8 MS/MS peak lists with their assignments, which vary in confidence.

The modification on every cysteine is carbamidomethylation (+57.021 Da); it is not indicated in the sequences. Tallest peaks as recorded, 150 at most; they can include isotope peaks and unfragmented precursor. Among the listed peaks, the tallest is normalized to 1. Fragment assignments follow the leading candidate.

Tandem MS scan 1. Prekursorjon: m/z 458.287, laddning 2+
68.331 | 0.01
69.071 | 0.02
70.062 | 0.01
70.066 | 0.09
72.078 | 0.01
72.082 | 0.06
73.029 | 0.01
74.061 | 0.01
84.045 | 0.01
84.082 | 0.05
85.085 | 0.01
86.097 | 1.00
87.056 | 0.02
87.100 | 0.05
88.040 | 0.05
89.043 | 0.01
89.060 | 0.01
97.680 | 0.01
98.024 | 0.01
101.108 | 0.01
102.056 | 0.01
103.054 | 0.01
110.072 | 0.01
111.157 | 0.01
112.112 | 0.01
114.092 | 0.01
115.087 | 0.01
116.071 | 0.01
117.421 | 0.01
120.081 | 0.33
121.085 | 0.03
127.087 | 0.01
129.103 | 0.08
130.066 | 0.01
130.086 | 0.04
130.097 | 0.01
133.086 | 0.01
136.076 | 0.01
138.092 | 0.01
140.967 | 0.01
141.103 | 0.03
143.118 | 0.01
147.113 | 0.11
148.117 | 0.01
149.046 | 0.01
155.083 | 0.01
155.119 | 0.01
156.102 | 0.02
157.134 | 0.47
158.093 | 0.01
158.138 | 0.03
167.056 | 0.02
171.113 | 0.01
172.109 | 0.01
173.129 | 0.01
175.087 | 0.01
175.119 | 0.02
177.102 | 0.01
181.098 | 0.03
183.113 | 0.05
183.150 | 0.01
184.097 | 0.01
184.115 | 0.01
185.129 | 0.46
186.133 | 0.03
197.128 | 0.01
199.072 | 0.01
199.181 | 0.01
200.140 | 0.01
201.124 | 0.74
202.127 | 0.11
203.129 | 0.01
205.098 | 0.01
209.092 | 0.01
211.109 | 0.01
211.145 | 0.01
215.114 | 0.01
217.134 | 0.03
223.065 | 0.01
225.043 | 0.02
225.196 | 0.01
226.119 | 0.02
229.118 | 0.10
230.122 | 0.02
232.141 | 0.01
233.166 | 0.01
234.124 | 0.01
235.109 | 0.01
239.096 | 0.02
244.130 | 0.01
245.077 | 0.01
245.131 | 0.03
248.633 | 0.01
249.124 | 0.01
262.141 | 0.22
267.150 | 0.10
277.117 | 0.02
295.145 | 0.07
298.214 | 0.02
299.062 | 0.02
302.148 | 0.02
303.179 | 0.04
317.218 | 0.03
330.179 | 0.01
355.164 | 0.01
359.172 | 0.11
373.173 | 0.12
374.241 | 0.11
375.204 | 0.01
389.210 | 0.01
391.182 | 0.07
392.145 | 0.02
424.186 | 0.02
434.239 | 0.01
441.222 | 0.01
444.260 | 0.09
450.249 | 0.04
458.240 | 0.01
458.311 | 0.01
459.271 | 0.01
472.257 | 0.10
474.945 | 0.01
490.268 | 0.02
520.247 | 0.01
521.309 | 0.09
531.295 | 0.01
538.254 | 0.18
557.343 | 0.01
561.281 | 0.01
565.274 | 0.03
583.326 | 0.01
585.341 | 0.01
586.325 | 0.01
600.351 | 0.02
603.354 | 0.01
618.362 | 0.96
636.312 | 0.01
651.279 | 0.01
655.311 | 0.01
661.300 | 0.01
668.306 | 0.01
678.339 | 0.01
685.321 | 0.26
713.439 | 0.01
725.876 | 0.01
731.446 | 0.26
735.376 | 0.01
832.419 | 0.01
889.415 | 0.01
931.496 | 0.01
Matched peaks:
- 147.11: y1
- 317.22: y3
- 374.24: y4
- 521.31: y5
- 618.36: y6
- 731.45: y7
- 185.13: b2
- 298.21: b3
- 129.10: y1-18
- 130.09: y1-17
- 157.13: a2
- 143.12: internal-GI-28
- 171.11: internal-GI
- 177.10: internal-FG-28
- 183.15: internal-IP-28
- 205.10: internal-FG
- 211.15: internal-IP
- 217.13: internal-PF-28
- 245.13: internal-PF
- 302.15: internal-PFG
- 359.17: internal-PFGG
- 375.20: internal-FGGI
- 472.26: internal-PFGGI
- 70.07: imm(P)
- 84.08: imm(K-17)
- 86.10: imm(L/I)
- 101.11: imm(K)
- 120.08: imm(F)
- 85.09: imm(K-17) M+1
- 87.10: imm(L/I) M+1
- 121.09: imm(F) M+1
- 148.12: y1 M+1
- 158.14: a2 M+1
- 186.13: b2 M+1
Putative IDs:
1. AIIPFGGIK	high

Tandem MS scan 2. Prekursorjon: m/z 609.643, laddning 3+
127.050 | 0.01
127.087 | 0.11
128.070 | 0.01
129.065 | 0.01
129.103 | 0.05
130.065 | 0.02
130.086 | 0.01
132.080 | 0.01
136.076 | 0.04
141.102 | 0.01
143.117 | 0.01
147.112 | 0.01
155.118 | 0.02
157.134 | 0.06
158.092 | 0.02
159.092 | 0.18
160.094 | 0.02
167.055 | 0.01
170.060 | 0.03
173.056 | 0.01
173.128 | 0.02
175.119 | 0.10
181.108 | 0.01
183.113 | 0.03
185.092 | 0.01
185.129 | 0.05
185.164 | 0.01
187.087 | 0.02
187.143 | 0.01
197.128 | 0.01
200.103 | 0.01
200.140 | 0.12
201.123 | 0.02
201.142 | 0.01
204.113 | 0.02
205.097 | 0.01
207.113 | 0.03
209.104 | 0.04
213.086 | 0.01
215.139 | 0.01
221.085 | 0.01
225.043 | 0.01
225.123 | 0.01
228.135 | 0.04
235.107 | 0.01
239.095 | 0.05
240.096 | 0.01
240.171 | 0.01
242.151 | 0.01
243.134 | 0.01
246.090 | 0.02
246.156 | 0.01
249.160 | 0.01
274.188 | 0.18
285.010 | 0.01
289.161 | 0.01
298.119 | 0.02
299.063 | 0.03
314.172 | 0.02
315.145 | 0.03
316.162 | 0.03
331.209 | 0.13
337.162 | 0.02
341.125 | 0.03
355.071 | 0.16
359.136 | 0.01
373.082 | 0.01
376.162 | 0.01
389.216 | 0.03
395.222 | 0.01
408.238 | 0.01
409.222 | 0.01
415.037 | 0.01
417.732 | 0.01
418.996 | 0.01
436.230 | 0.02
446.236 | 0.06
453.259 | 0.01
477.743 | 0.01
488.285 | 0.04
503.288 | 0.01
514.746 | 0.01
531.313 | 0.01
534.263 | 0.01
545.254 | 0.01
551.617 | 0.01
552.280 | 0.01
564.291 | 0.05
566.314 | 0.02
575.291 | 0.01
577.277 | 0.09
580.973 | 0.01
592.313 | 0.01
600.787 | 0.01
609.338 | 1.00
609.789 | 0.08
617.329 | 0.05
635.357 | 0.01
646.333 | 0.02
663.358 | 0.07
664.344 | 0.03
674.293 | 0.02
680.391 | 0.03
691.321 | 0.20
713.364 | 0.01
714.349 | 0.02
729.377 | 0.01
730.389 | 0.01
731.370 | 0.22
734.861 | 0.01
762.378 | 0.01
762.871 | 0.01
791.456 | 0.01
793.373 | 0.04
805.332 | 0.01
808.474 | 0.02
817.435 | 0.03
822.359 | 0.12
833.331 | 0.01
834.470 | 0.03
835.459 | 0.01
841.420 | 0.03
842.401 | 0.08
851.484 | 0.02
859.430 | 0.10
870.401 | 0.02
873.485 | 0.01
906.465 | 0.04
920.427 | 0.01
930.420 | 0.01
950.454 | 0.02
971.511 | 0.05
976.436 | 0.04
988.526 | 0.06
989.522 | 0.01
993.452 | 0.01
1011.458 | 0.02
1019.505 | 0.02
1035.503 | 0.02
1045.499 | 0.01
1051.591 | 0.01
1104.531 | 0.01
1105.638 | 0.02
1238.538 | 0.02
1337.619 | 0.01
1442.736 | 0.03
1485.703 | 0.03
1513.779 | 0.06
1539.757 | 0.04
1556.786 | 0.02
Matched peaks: none made
Putative IDs: no peptide assigned

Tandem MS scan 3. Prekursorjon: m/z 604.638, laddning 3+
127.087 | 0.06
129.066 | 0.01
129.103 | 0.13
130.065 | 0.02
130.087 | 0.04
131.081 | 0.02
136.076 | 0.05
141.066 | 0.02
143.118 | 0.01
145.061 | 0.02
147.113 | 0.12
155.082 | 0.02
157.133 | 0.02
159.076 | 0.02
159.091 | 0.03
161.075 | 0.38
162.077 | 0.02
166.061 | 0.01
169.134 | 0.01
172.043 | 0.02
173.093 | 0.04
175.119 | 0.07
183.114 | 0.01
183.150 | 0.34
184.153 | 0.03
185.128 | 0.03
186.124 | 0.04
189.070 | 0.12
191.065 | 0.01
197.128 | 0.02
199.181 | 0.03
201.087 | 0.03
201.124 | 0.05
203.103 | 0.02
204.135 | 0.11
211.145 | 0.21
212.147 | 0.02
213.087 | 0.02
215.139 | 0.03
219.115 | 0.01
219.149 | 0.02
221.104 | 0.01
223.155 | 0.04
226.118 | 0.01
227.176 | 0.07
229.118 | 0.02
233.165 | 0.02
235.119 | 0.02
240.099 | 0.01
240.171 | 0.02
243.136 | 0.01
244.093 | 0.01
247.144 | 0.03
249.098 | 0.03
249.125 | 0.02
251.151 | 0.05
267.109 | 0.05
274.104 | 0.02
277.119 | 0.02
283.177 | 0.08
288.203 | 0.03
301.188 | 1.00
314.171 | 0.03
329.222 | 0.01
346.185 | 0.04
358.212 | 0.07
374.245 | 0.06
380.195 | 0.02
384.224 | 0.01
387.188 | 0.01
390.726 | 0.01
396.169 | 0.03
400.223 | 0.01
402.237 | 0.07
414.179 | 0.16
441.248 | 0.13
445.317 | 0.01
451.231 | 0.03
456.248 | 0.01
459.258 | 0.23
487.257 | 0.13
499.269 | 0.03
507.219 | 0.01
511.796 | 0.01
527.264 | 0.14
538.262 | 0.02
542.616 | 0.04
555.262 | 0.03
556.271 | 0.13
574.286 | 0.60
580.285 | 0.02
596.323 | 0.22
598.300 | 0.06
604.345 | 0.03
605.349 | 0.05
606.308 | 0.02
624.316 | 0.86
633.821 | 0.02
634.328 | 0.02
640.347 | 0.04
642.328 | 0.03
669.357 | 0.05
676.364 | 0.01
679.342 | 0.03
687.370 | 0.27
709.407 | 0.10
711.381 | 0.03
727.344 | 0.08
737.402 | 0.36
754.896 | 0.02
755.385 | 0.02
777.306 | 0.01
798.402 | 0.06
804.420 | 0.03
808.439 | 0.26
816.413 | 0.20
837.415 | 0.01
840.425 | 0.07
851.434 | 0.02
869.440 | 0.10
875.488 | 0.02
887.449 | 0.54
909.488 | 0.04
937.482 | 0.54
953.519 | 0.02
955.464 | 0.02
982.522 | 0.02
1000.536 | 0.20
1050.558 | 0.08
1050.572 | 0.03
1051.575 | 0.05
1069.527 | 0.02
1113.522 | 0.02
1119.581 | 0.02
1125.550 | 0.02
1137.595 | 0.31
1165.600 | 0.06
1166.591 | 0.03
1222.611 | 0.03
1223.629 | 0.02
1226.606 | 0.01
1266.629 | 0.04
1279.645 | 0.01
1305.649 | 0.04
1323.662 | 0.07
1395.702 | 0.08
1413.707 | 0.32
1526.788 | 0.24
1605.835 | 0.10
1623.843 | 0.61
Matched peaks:
- 175.12: y1
- 136.08: b2^2
- 574.29: b5
- 755.39: b13^2
- 1000.54: y8-18
- 556.27: b5-18
- 777.31: b7-17
Putative IDs:
1. RNMTAYGDIRLM(ox)AQR	very low

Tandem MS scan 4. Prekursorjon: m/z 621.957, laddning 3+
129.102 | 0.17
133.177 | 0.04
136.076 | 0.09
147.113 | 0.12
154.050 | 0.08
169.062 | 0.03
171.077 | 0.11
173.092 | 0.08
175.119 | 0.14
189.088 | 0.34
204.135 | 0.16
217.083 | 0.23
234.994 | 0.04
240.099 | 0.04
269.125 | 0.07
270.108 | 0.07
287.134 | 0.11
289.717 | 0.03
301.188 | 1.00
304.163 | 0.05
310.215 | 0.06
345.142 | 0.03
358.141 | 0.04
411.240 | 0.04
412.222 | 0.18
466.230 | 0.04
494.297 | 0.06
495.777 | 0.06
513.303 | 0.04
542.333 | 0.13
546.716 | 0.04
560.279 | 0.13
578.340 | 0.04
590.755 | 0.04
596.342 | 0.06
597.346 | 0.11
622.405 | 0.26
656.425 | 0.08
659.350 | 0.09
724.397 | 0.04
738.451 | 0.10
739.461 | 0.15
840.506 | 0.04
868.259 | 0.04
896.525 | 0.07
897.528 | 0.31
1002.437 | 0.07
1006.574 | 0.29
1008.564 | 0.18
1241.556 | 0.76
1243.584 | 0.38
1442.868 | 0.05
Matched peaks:
- 175.12: y1
- 189.09: b2
- 358.14: y7-17^2
- 171.08: b2-18
- 1243.58: b12-17
Putative IDs:
1. TSTPITESDVTQGAADDR	low

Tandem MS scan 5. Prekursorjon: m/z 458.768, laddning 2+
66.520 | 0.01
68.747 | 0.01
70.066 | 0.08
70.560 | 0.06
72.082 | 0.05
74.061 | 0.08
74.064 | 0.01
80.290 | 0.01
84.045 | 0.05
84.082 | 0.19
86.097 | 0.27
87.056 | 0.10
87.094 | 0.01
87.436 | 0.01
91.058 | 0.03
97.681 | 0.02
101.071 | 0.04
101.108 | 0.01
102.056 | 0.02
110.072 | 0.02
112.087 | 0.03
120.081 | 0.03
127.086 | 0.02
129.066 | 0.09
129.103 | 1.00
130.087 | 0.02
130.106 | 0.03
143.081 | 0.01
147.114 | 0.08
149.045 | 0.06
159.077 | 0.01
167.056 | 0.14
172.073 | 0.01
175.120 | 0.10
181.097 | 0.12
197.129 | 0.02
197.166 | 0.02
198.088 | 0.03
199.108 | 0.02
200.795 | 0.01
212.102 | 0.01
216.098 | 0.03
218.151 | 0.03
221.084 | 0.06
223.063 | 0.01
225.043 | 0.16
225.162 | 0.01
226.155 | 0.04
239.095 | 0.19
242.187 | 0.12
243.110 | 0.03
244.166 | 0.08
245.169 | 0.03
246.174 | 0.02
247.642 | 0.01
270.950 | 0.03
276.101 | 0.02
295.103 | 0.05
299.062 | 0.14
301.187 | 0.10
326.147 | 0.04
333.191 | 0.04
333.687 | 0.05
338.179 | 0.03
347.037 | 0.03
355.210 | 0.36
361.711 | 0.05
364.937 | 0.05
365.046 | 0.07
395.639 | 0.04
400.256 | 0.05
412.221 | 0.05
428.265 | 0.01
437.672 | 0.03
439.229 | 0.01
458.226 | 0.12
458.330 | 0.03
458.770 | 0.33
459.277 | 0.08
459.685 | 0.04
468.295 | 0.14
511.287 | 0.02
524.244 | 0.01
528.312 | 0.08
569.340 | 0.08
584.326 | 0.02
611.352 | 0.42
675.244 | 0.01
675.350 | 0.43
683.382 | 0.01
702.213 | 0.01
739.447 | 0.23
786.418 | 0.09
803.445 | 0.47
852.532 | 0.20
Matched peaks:
- 147.11: y1
- 244.17: y2
- 301.19: y3
- 400.26: y4
- 528.31: y5
- 675.35: y6
- 338.18: y6^2
- 803.45: y7
- 242.19: b2
- 129.10: y1-18
- 130.09: y1-17
- 226.16: y2-18
- 511.29: y5-17
- 611.35: y6-64
- 739.45: y7-64
- 786.42: y7-17
- 225.16: b2-17
- 458.77: p^2
- 70.07: imm(P)
- 72.08: imm(V)
- 84.05: imm(Q-17)
- 84.08: imm(K-17)
- 86.10: imm(L/I)
- 101.07: imm(Q)
- 101.11: imm(K)
- 130.11: y1-18 M+1
- 245.17: y2 M+1
- 459.28: p^2 M+1
Putative IDs:
1. LKM(ox)QVGPK	very high

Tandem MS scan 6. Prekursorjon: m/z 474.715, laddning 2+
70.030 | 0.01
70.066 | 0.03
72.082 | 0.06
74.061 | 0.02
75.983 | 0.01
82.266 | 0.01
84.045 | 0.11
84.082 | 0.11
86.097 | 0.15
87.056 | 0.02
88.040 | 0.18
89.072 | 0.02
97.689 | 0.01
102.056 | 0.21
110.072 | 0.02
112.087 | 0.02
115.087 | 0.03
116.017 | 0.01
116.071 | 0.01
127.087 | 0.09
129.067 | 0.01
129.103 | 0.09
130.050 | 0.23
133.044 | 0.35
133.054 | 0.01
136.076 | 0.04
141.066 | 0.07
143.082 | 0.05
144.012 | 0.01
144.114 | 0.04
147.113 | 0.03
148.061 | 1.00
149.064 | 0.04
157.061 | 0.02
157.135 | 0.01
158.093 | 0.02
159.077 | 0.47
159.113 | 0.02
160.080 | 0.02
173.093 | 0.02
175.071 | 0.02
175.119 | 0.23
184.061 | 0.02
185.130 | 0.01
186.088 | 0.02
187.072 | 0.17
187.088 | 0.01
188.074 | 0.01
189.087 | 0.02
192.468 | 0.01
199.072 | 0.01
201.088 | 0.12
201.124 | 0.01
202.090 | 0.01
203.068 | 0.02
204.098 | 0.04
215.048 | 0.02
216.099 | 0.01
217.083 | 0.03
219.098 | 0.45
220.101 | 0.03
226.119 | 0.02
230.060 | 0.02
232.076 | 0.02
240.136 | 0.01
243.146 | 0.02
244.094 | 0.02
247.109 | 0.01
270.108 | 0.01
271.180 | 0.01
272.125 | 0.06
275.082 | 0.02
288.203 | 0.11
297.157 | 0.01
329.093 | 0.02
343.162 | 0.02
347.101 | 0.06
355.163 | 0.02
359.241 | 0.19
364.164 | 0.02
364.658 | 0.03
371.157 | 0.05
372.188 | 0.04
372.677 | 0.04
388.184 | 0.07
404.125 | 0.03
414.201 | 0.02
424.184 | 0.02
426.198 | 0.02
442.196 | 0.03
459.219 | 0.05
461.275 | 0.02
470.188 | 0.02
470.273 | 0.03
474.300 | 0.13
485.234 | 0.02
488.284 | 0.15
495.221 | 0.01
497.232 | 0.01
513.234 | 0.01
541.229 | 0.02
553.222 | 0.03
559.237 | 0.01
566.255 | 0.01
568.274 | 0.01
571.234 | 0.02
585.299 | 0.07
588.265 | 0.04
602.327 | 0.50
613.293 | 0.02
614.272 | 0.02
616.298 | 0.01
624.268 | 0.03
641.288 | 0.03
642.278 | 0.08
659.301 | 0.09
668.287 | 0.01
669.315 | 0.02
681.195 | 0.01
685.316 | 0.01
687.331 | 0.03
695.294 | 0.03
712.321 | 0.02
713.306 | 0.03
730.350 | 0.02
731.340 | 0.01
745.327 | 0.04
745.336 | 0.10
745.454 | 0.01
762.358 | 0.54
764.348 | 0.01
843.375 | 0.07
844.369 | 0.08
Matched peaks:
- 175.12: y1
- 288.20: y2
- 359.24: y3
- 488.28: y4
- 602.33: y5
- 762.36: y6
- 187.07: b2
- 347.10: b3
- 158.09: y1-17
- 271.18: y2-17
- 470.27: y4-18
- 585.30: y5-17
- 745.33: y6-17
- 372.68: y6-18^2
- 329.09: b3-18
- 88.04: a1
- 159.08: a2
- 404.13: internal-CNE
- 84.05: imm(E-18)
- 86.10: imm(L/I)
- 87.06: imm(N)
- 102.06: imm(E)
- 112.09: imm(R-17)
- 133.04: imm(C(cam))
- 160.08: a2 M+1
- 188.07: b2 M+1
Putative IDs:
1. DACNEALR	high

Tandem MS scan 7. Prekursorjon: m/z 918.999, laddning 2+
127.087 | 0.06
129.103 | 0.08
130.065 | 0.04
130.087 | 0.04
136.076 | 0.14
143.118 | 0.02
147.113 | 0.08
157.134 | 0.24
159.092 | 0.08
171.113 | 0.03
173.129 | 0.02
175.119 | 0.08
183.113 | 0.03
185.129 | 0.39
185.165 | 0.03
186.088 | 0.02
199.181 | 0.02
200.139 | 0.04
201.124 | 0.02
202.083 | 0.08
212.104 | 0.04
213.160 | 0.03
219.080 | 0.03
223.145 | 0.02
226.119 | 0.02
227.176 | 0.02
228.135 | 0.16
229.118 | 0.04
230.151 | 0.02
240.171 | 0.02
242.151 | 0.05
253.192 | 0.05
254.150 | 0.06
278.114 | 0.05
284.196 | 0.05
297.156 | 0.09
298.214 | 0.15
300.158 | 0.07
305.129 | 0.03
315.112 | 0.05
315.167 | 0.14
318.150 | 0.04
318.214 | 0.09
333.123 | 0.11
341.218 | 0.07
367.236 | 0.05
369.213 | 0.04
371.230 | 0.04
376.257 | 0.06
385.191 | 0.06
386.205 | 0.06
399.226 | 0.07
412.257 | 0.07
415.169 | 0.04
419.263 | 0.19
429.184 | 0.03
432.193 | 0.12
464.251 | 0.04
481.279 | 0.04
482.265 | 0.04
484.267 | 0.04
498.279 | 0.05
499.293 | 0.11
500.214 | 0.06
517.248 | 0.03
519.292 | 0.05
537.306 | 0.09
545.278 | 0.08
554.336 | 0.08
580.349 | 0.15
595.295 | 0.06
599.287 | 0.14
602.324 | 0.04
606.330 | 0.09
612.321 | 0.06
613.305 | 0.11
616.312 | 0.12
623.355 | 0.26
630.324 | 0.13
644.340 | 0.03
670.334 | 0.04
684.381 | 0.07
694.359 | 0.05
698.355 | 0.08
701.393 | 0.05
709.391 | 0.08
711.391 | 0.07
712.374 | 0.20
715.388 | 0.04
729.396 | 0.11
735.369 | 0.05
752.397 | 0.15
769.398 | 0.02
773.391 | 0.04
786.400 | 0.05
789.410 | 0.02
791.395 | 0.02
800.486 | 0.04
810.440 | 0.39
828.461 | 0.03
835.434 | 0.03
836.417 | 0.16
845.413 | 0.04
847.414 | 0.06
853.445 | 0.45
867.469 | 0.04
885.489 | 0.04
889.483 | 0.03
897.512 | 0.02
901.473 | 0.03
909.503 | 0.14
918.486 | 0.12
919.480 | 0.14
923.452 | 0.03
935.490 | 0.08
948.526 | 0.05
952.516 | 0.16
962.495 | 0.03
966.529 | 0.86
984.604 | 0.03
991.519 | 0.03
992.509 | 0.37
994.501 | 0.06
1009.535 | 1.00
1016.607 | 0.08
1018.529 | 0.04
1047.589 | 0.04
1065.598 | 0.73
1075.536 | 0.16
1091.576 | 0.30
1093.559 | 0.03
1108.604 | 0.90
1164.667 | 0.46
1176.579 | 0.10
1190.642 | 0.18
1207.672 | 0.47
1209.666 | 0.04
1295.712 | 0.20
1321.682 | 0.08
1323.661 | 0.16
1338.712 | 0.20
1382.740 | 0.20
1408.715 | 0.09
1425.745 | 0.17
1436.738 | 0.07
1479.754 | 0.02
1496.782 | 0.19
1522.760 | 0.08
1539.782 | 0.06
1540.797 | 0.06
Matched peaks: none made
Putative IDs: no peptide assigned

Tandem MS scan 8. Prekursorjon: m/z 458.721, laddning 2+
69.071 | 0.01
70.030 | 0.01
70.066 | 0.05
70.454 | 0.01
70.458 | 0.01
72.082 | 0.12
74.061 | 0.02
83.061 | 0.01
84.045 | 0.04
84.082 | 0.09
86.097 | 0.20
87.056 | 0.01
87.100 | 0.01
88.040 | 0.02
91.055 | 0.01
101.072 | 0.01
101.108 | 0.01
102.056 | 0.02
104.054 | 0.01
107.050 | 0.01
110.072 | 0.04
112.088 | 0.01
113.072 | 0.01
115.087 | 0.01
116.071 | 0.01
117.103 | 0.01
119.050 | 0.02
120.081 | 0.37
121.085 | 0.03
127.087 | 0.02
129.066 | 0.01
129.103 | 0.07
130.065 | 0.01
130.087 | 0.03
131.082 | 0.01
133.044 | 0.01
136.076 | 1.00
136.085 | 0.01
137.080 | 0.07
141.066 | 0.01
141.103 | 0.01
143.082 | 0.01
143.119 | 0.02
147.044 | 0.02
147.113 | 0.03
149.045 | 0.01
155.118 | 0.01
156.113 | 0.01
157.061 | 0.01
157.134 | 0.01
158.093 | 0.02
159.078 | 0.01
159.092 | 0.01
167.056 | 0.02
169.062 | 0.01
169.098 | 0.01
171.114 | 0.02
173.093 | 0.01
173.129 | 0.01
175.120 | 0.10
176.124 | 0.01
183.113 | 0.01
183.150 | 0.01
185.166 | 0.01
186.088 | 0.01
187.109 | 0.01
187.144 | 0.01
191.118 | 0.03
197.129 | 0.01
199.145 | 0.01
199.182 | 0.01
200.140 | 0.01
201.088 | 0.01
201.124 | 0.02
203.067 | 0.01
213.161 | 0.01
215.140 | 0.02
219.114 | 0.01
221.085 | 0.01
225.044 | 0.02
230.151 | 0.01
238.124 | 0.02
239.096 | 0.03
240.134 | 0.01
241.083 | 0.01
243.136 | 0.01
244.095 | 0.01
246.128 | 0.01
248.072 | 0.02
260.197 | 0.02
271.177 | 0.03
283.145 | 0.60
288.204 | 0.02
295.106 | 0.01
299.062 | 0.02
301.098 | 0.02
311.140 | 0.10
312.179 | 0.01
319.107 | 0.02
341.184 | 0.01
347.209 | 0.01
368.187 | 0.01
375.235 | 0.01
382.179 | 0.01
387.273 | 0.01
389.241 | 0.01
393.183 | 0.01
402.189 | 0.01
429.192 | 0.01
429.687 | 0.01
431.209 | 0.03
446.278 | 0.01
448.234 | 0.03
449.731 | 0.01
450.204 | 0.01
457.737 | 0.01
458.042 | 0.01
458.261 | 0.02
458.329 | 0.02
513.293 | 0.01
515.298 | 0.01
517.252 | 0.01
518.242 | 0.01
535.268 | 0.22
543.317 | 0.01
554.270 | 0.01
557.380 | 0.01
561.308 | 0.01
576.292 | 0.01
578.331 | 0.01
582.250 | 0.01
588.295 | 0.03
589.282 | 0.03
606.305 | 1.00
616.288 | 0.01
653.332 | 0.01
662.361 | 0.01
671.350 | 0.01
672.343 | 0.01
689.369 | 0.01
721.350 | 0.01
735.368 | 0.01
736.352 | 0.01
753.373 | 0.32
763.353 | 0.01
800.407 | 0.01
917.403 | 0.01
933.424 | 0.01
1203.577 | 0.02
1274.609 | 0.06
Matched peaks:
- 175.12: y1
- 288.20: y2
- 448.23: y3
- 535.27: y4
- 606.31: y5
- 753.37: y6
- 311.14: b2
- 382.18: b3
- 158.09: y1-17
- 271.18: y2-17
- 431.21: y3-17
- 517.25: y4-18
- 518.24: y4-17
- 588.30: y5-18
- 589.28: y5-17
- 735.37: y6-18
- 736.35: y6-17
- 368.19: y6-18^2
- 283.15: a2
- 131.08: internal-AS-28
- 141.07: internal-AS-18
- 159.08: internal-AS
- 191.12: internal-FA-28
- 219.11: internal-FA
- 248.07: internal-SC
- 301.10: internal-ASC-18
- 319.11: internal-ASC
- 86.10: imm(L/I)
- 112.09: imm(R-17)
- 120.08: imm(F)
- 133.04: imm(C(cam))
- 136.08: imm(Y)
- 87.10: imm(L/I) M+1
- 121.09: imm(F) M+1
- 137.08: imm(Y) M+1
- 176.12: y1 M+1
Putative IDs:
1. YFASCIR	very high

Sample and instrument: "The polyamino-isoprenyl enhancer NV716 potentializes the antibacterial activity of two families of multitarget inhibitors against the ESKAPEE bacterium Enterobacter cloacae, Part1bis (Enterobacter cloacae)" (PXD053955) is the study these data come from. The sample was prepared from Enterobacter cloacae. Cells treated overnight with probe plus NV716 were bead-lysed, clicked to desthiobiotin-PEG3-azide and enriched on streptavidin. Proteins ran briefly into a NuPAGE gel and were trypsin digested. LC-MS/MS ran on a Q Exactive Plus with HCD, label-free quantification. Protease for the digest: trypsin. MS used: Q Exactive Plus. The software merged each recognised isotope cluster into one peak at charge 1.